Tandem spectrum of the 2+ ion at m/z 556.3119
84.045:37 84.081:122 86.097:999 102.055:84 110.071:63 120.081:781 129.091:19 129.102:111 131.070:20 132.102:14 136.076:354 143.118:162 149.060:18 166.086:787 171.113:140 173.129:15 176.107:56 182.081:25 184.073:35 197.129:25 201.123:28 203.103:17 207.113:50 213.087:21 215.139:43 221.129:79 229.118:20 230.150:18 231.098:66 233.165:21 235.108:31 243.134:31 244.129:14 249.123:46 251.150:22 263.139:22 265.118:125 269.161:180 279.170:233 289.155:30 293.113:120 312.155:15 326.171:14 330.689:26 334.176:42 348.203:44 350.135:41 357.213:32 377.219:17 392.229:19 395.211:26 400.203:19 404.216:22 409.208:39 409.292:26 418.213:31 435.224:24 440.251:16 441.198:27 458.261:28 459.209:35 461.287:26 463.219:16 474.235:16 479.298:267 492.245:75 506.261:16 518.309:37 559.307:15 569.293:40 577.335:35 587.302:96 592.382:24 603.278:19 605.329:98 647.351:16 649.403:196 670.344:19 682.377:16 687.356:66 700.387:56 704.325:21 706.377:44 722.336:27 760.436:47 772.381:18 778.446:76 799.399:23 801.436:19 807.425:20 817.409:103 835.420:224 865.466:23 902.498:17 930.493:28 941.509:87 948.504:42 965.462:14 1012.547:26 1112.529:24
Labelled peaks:
immonium E-H2O	84.05
immonium L/I	86.10
immonium E	102.06
immonium H	110.07
y1	132.10
immonium Y	136.08
a2	143.12
b2	171.11
y2-H2O	251.15
y2	269.16
b3	334.18
internal-PLH	348.20
internal-YEG	350.14
a4	435.22
y4-H2O	461.29
b4	463.22
y4	479.30
y5	592.38
y6	649.40
y7-H2O	760.44
y7	778.45
y8	941.51
y9	1012.55
What it could be:
  VAYEGLPLHL 99%
Error: +1.7 ppm
Share of listed intensity explained: 39%
Bonds covered: 8 of 9
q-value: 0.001
Species: Homo sapiens
Precursor neutral mass: 1110.609 Da
Residues the ladder does not order: P7-L8

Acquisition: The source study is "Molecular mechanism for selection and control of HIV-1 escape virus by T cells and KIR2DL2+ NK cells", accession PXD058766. The study's record names Homo sapiens and Human immunodeficiency virus 1. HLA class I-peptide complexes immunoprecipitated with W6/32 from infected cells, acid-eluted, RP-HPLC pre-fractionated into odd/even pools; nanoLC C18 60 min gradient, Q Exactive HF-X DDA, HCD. Sample conditions: strain: CD4.221-C*12:02; material: B lymphoblastoid cells; treatment: HIV-1 NL4-3 PolV472A infection; genotype: virus Pol V472A mutant; time: 3 days post infection; extract: HLA class I peptides (W6/32 immunoprecipitation); fraction: even fraction pool. Prep note: protease digestion skipped.